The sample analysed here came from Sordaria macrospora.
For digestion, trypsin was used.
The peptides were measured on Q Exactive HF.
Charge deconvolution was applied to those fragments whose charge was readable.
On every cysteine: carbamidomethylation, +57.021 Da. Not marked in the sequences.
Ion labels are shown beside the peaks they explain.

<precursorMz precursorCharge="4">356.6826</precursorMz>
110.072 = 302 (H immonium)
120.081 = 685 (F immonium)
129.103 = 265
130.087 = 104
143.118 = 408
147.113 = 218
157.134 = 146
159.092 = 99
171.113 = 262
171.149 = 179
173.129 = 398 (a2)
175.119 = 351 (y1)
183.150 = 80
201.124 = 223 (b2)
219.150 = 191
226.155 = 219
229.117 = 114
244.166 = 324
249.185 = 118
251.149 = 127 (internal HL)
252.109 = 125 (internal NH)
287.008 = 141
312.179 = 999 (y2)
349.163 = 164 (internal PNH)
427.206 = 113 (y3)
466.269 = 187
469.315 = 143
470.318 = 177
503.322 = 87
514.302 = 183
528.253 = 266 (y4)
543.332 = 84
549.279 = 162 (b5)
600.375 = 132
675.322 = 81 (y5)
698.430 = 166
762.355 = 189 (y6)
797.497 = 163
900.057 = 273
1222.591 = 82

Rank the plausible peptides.
ISPNHLSFTDHR, 0.99

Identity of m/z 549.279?
Ion b5 is the peak at m/z 549.279: the first 5 residues (ISPNH), charge 1+.